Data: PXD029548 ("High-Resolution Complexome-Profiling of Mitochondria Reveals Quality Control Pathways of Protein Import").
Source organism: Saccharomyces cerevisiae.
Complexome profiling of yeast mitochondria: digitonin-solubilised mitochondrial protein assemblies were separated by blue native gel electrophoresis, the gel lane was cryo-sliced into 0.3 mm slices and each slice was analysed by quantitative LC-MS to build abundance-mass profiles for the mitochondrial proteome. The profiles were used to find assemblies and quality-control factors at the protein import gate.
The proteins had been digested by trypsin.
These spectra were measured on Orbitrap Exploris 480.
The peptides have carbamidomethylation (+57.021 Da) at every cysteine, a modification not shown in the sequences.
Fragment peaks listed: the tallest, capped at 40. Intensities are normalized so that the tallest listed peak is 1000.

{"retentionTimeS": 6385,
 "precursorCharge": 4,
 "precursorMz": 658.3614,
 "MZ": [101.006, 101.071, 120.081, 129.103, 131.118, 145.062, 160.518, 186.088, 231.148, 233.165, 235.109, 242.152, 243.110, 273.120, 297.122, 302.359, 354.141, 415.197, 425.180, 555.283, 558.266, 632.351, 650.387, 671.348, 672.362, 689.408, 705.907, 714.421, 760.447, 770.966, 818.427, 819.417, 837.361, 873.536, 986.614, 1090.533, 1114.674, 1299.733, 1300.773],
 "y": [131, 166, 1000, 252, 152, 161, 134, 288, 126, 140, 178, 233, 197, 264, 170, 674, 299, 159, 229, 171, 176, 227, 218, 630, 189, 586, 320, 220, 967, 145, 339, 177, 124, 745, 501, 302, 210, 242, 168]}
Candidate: KQDWIFSGQLQANGALIASLWRK
Est. probability: 0.99
Chemical formula: C121H188N34O32 | Calculated monoisotopic mass: 2629.4129 Da | Precursor error: +1.4 ppm | Bonds covered: 11 of 22 | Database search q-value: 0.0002 | Source protein: Mitochondrial import receptor subunit TOM40 (TOM40, P23644) | Neutral mass: 2629.416 Da
Assignments:
  101.071 imm Q
  120.081 imm F
  129.103 y1-H2O
  145.062 SG internal
  186.088 GQ internal
  235.109 FS internal
  242.152 QL internal
  243.110 ANG internal
  273.120 SGQ internal
  415.197 DWI internal
  558.266 b4
  650.387 y12++
  671.348 b5
  689.408 y5
  705.907 y13-NH3++
  714.421 y13++
  760.447 y6
  770.966 y14++
  818.427 b6
  873.536 y7
  986.614 y8
  1090.533 b9
  1114.674 y10
  1299.733 y12